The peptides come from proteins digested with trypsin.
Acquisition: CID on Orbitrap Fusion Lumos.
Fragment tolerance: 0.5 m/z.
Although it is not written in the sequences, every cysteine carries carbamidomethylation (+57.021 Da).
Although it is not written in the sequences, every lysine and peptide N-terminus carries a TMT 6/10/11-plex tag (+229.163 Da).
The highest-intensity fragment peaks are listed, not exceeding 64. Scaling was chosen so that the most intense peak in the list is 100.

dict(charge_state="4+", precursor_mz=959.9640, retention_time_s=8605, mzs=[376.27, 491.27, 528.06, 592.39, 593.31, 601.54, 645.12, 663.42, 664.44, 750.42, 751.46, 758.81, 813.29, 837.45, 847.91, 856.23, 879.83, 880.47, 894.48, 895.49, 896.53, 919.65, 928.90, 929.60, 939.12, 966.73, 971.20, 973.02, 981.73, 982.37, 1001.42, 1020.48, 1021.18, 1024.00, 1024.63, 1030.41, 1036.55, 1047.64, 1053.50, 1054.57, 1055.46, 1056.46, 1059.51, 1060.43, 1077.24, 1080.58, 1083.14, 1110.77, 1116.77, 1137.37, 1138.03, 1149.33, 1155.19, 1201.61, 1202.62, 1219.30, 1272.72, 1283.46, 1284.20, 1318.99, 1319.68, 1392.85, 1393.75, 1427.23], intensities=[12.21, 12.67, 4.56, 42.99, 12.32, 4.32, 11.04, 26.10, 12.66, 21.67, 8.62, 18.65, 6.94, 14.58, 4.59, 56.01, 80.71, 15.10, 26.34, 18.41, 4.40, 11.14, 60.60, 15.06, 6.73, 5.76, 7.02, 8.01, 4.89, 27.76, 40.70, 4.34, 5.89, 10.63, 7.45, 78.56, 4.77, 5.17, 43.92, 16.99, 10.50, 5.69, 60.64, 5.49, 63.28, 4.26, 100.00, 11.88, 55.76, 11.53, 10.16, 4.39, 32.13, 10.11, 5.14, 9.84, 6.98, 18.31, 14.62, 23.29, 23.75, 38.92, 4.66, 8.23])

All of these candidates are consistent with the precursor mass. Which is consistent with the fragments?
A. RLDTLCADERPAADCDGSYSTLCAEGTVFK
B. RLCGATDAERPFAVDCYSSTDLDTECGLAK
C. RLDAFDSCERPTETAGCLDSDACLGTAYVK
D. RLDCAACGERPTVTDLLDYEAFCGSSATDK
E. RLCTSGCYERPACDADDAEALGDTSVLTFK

D. Matches among the b and y ions: 4 for A, 8 for B, 7 for C, 24 for D and 5 for E.

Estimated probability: 0.99
Labelled peaks: 376.27 = y1, 491.27 = y2, 528.06 = y8(2+), 592.39 = y3, 593.31 = y3 isotope, 601.54 = y9(2+), 663.42 = y4, 664.44 = y4 isotope, 750.42 = y5, 751.46 = y5 isotope, 758.81 = b11(2+) or b18(3+), 837.45 = y6, 879.83 = b21(3+), 894.48 = y7, 895.49 = y7 isotope, 928.90 = b22(3+), 966.73 = b15(2+), 1036.55 = y8-H2O, 1054.57 = y8, 1055.46 = y8 isotope, 1137.37 = b18(2+), 1201.61 = y9, 1202.62 = y9 isotope, 1272.72 = y10, 1283.46 = b20(2+), 1318.99 = b21(2+)